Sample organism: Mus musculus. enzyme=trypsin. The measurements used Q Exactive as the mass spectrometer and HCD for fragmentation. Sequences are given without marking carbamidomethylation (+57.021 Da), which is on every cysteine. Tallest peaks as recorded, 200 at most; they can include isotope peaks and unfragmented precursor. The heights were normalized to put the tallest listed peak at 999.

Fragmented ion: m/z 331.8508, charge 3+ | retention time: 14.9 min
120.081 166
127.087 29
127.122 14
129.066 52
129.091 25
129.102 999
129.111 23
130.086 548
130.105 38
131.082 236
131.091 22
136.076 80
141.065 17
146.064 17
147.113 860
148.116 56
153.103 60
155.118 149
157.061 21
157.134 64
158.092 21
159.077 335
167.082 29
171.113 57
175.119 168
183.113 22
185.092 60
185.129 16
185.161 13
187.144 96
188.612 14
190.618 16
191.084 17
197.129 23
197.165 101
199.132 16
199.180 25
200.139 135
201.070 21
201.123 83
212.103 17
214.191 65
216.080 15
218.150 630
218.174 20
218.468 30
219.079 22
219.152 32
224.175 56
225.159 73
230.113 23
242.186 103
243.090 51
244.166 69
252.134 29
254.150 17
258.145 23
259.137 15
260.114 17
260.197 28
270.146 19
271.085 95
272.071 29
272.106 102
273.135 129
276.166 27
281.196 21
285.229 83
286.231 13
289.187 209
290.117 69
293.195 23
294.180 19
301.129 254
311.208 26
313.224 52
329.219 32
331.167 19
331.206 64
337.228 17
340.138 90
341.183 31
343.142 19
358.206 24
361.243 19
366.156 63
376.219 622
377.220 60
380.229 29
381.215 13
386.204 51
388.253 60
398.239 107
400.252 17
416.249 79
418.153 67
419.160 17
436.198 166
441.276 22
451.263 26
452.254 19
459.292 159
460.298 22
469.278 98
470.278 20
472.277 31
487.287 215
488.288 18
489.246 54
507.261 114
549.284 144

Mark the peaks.
m/z 147.113: y1 +K
m/z 218.150: y2 +A
m/z 289.187: y3 +A
m/z 376.219: y4 +S
m/z 188.612: y4 2+
m/z 507.261: y5 +M
m/z 242.186: b2 +KL
m/z 329.219: b3 +S
m/z 416.249: b4 +S
m/z 487.287: b5 +A
m/z 129.102: y1-H2O
m/z 130.086: y1-NH3
m/z 200.139: y2-H2O
m/z 201.123: y2-NH3
m/z 358.206: y4-H2O
m/z 489.246: y5-H2O
m/z 224.175: b2-H2O
m/z 225.159: b2-NH3
m/z 311.208: b3-H2O
m/z 398.239: b4-H2O
m/z 469.278: b5-H2O
m/z 214.191: a2
m/z 388.253: a4
m/z 459.292: a5
m/z 131.082: int(SA-CO)
m/z 141.065: int(SA-H2O)
m/z 159.077: int(SA)
m/z 191.084: int(MS-CO)
m/z 201.070: int(MS-H2O)
m/z 212.103: int(SAA-H2O)
m/z 219.079: int(MS)
m/z 230.113: int(SAA)
m/z 272.106: int(SAM-H2O)
m/z 290.117: int(SAM)
m/z 130.105: y1-H2O isotope
m/z 131.091: y1-NH3 isotope
m/z 148.116: y1 isotope
m/z 377.220: y4 isotope
m/z 460.298: a5 isotope
m/z 470.278: b5-H2O isotope
m/z 488.288: b5 isotope

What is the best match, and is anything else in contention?
#1 KLSSAMSAAK | almost certain